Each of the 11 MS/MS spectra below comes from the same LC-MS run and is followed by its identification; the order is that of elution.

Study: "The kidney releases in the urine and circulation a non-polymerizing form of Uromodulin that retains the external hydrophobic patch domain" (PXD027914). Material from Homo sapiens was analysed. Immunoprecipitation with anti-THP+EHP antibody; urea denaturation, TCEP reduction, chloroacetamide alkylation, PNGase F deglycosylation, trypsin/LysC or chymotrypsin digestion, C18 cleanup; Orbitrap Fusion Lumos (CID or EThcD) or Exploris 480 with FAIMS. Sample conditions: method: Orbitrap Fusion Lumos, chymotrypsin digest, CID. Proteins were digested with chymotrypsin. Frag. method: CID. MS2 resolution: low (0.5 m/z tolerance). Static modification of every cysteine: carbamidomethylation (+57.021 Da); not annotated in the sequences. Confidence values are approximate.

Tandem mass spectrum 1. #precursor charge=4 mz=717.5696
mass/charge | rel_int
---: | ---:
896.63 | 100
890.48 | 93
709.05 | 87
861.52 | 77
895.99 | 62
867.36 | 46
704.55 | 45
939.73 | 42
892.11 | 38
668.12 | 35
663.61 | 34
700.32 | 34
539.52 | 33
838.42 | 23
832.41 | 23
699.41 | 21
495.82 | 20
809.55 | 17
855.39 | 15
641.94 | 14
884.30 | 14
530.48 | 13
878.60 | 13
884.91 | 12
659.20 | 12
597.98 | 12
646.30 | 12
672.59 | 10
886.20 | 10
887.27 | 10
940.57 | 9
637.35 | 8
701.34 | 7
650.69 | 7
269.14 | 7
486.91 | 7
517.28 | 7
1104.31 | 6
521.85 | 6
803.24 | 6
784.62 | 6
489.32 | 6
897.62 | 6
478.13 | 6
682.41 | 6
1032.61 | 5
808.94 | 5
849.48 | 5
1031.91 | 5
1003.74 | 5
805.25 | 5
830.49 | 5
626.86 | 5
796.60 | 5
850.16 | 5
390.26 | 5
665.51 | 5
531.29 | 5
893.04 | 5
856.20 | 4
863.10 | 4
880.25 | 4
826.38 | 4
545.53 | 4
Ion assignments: 269.14: y2 +SY | 895.99: y18 2+ | 597.98: y18 3+ | 939.73: y19 2+ +S | 1003.74: y20 2+ +Q | 1031.91: y21 2+ +G | 892.11: y28 3+ | 517.28: b5 | 805.25: b9 | 495.82: b11 2+ +GQ | 539.52: b12 2+ +S | 699.41: b22 3+ | 867.36: b28 3+ | 700.32: b8-H2O | 838.42: y17-H2O 2+ or b27 3+
Sequence: GHGQHGSGSGQSPSPSRGRHGSGSGQSSSY
Estimated confidence: 90%

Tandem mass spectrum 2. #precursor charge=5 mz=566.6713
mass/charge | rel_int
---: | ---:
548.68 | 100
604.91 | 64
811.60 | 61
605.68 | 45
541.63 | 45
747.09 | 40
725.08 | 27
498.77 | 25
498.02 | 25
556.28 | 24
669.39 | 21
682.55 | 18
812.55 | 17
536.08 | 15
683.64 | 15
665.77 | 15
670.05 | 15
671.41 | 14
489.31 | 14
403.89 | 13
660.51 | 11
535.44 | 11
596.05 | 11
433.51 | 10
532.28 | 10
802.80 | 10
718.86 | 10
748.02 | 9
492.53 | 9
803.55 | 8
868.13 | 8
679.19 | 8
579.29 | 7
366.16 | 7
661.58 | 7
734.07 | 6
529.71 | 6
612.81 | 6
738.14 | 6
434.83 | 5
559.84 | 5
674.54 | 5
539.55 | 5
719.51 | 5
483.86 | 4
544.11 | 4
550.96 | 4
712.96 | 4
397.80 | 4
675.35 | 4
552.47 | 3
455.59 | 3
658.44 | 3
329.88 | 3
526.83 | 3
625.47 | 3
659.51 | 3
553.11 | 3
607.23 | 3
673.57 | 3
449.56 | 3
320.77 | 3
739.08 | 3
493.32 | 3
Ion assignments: 489.31: y4 | 433.51: y7 2+ +SCE | 498.02: y8 2+ +E | 548.68: y9 2+ +T | 604.91: y10 2+ +L | 669.39: y11 2+ +E | 734.07: y12 2+ +E | 658.44: b6 | 682.55: b12 2+ | 747.09: b13 2+ +E | 811.60: b14 2+ +E | 541.63: b14 3+ | 725.08: y12-H2O 2+ or y18 3+
Sequence: VARETTCSKESNEELTESCETKKL
Estimated confidence: 99%

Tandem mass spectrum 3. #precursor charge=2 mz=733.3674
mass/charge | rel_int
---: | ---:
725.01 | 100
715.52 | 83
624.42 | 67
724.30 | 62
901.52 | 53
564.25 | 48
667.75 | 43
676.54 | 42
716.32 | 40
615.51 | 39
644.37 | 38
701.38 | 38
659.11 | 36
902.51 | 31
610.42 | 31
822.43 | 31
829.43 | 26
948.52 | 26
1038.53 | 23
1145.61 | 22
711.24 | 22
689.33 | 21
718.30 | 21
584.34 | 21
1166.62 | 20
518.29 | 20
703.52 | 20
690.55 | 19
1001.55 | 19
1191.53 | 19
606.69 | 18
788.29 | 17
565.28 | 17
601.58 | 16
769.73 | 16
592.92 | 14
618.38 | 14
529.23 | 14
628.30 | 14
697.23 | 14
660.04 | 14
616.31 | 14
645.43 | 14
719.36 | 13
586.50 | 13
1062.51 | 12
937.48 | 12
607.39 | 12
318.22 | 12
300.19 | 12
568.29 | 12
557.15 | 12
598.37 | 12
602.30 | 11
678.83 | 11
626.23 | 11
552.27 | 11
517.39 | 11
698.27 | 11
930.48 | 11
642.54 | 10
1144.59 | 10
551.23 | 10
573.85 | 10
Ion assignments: 318.22: y3 +VSL | 822.43: y8 | 937.48: y9 +D | 1038.53: y10 +T | 1166.62: y11 +K | 676.54: y13 2+ +GQ | 300.19: b3 +NGQ | 529.23: b5 +KT | 644.37: b6 +D | 701.38: b7 +G | 829.43: b8 +K | 1001.55: b10 +GD | 624.42: b12 2+ +FV | 626.23: b6-H2O | 724.30: prec-H2O 2+ | 645.43: b6 M+1
Sequence: NGQKTDGKGDFVSL
Estimated confidence: 99%

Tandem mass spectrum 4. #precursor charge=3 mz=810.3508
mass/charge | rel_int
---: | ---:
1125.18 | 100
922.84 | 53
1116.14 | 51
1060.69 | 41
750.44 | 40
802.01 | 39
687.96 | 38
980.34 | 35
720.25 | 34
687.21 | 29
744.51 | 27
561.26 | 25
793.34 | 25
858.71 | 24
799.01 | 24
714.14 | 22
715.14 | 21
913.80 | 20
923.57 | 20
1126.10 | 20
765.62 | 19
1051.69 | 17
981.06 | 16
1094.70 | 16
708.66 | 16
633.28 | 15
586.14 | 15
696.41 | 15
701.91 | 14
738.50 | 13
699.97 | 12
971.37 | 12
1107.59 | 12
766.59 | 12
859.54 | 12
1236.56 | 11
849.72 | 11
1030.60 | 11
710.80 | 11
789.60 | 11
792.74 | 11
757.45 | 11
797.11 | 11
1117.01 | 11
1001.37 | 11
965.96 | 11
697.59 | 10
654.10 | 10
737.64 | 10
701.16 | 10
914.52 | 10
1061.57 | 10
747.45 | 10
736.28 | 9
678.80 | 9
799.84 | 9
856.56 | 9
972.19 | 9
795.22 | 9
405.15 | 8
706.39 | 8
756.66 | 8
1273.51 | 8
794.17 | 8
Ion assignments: 586.14: y4 | 714.14: y5 +Q | 1001.37: y7 +TW | 1273.51: y10 +SGK | 765.62: b14 2+ | 858.71: b15 2+ +W | 922.84: b16 2+ +Q | 980.34: b17 2+ +D | 750.44: b19 3+ or y12 2+
Sequence: EIKEGDCPVQSGKTWQDCEY
Estimated confidence: 90%

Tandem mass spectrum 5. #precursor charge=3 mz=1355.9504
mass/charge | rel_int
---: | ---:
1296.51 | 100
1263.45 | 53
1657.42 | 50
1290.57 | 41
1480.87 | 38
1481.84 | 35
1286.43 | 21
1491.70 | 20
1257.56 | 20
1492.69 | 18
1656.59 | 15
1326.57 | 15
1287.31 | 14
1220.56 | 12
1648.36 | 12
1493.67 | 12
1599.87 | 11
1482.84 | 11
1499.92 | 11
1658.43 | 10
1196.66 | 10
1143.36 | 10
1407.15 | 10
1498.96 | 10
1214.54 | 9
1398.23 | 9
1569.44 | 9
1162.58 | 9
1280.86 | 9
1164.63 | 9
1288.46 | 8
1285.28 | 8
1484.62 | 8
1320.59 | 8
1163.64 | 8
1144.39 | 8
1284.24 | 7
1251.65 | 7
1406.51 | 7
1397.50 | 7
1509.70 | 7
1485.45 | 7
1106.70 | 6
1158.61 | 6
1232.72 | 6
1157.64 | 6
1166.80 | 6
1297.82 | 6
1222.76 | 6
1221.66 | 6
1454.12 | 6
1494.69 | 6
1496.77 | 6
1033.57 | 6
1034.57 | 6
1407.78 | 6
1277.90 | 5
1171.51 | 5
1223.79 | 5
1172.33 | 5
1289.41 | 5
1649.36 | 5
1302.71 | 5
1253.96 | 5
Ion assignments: 1496.77: y13 | 1033.57: b9 | 1162.58: b10 +E | 1498.96: b26 2+ | 1656.59: b29 2+ +SLD | 1163.64: b10 M+1
Sequence: VARETTCSKESNEELTESCETKKLGQSLDCNAEVY
Estimated confidence: 90%

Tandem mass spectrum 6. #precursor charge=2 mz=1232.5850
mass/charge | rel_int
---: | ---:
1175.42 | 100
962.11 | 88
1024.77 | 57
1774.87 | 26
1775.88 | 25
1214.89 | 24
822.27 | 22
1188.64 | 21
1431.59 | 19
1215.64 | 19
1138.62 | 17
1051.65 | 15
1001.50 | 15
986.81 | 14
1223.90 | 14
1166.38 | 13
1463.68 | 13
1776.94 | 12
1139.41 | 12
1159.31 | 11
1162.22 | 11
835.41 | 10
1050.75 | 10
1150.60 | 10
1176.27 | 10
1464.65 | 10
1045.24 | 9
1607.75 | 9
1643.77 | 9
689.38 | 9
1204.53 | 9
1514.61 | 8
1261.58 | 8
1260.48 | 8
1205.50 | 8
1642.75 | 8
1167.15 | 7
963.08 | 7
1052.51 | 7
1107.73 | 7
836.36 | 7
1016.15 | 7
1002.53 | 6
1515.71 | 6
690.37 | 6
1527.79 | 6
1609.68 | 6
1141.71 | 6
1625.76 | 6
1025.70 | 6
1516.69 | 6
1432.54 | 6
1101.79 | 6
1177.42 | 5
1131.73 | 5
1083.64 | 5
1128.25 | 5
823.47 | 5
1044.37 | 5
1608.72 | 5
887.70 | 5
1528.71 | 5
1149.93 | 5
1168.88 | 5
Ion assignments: 822.27: y8 | 1463.68: y13 | 1024.77: y18 2+ | 1131.73: y20 2+ +VD | 1175.42: y21 2+ +S | 1001.50: b9 | 1527.79: b13 | 1642.75: b14 +D | 1050.75: b18 2+ | 1625.76: b14-NH3 | 1223.90: prec-H2O 2+ | 1002.53: b9 M+1 | 1464.65: y13 M+1 | 1528.71: b13 M+1 | 1643.77: b14 M+1
Sequence: DSVDREVAEIRQEDEAEKAAGF
Estimated confidence: 90%

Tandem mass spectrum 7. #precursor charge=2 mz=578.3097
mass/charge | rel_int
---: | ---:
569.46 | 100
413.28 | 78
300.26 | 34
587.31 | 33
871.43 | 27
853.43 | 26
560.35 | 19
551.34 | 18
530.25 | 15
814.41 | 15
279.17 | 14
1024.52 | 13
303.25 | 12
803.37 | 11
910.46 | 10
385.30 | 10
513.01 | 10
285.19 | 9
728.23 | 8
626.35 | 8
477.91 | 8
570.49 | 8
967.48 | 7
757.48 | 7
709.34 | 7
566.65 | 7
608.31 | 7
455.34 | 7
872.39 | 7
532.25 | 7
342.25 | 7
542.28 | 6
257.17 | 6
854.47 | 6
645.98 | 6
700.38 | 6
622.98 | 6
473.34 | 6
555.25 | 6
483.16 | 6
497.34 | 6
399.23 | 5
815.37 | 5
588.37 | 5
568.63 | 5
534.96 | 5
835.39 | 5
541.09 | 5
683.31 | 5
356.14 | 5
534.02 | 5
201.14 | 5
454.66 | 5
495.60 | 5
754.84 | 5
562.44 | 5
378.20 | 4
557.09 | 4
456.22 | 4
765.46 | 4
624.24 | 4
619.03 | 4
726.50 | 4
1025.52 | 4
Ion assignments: 303.25: y4 | 473.34: y6 +GL | 530.25: y7 +G | 587.31: y8 +G | 700.38: y9 +L | 757.48: y10 +G | 814.41: y11 +G | 871.43: y12 +G | 285.19: b4 | 342.25: b5 +G | 399.23: b6 +G | 626.35: b9 +GLG | 683.31: b10 +G | 853.43: b12 +GL | 910.46: b13 +G | 967.48: b14 +G | 1024.52: b15 +G | 455.34: y6-H2O | 551.34: b8-H2O | 608.31: b9-H2O | 835.39: b12-H2O | 257.17: a4 | 569.46: prec-H2O 2+ | 588.37: y8 M+1 | 815.37: y11 M+1 | 854.47: b12 M+1 | 872.39: y12 M+1 | 1025.52: b15 M+1
Sequence: GGGLGGGLGGGLGGGL
Estimated confidence: 99%

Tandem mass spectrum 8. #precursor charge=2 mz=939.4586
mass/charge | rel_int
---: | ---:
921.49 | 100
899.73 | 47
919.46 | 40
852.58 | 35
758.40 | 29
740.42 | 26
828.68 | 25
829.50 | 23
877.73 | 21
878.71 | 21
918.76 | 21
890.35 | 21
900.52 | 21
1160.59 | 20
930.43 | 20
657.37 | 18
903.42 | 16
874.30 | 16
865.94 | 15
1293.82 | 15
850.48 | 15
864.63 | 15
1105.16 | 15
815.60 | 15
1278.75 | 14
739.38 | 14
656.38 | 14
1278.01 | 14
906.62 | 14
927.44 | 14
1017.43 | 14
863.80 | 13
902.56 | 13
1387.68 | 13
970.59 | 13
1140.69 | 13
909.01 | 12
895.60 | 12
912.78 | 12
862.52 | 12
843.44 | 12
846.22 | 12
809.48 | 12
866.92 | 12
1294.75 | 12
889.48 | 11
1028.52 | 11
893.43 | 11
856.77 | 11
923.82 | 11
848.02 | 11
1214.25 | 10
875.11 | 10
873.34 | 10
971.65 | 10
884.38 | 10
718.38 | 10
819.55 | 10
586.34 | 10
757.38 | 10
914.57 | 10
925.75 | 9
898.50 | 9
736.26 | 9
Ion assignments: 874.30: y11 | 1028.52: y13 +PG | 736.26: b8 | 850.48: b10 +GG | 1160.59: b14 | 1387.68: b17 +GGL | 586.34: y7-H2O | 919.46: a11 | 718.38: y9 or b8-H2O | 875.11: y11 M+1
Sequence: GGGRFGGFGGPGGVGGLGGPGGF
Estimated confidence: 85%

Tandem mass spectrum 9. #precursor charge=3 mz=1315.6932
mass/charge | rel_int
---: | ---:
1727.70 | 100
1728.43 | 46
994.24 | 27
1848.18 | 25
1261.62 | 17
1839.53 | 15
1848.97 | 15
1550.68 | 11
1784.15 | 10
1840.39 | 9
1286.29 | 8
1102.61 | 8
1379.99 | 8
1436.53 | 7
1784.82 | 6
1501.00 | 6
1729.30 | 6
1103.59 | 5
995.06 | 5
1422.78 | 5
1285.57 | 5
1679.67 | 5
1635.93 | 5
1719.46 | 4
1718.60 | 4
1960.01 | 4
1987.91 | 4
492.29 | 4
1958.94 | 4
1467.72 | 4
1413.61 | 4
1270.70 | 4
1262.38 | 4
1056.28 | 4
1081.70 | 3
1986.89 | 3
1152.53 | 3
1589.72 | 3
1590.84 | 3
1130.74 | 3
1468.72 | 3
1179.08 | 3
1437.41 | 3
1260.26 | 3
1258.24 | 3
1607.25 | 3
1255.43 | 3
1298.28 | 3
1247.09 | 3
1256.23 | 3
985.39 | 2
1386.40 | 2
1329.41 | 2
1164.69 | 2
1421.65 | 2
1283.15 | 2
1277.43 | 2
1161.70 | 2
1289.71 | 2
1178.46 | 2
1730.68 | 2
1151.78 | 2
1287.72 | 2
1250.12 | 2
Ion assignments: 1589.72: y15 | 1986.89: y19 | 994.24: y19 2+ | 1130.74: y22 2+ +GTD | 1285.57: y25 2+ +PNV | 1329.41: y26 2+ +S | 1379.99: y27 2+ +T | 1436.53: y28 2+ +I | 1501.00: y29 2+ +E | 1550.68: y30 2+ +V | 1727.70: y34 2+ | 1784.15: y35 2+ +I | 1848.18: y36 2+ +Q | 492.29: b4 | 1958.94: b19 | 1270.70: b12-H2O | 1960.01: b19 M+1 | 1987.91: y19 M+1
Sequence: HIQIPSGIVEITSPNVGTDGRALPGTPVASSQPRFQAF
Estimated confidence: 90%

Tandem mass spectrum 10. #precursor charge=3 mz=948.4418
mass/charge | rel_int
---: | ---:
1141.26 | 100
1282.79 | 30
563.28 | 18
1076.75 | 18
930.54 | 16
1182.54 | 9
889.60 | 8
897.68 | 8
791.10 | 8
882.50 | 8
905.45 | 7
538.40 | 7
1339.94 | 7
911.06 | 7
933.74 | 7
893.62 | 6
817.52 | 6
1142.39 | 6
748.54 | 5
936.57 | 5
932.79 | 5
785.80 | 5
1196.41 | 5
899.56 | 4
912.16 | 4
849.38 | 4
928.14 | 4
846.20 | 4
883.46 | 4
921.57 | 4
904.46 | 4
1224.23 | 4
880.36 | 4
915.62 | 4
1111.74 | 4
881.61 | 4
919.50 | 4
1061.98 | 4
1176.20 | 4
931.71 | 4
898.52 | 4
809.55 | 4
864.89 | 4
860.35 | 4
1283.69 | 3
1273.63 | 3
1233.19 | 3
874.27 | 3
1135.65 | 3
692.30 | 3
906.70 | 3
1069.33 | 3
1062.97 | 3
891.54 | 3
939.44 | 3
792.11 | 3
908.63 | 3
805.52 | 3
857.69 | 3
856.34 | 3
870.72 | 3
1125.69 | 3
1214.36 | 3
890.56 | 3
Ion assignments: 563.28: y5 | 692.30: y6 +E | 805.52: y7 +I | 897.68: y15 2+ | 1076.75: b18 2+ | 1141.26: b19 2+ +E | 1282.79: b22 2+ +PSV
Sequence: [-17.0265]-QLM[+15.9949]VEHTPDEESIDWTKIEPSVNF
Estimated confidence: 85%

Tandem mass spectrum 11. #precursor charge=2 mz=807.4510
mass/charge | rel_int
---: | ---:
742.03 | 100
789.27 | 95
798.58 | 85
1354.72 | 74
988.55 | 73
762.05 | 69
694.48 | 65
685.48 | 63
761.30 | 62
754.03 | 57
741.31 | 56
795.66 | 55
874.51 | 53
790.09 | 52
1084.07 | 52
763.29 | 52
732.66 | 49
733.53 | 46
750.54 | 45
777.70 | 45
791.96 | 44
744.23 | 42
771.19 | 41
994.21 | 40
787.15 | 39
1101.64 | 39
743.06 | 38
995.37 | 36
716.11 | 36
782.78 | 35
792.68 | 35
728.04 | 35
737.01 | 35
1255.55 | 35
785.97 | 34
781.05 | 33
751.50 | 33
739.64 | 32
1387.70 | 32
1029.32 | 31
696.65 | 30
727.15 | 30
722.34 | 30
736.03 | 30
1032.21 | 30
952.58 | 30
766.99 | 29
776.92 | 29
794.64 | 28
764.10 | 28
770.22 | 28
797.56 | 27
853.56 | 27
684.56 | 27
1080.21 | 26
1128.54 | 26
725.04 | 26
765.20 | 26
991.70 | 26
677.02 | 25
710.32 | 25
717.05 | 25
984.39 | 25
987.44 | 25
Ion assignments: 761.30: y6 | 874.51: y7 +L | 987.44: y8 +I | 1101.64: y10 +GG | 1387.70: y14 | 694.48: y14 2+ | 853.56: b10 | 1255.55: b13 +CEI | 1354.72: b14 +V | 798.58: prec-H2O 2+
Sequence: ILGGGDGGILCEIVKL
Estimated confidence: 99%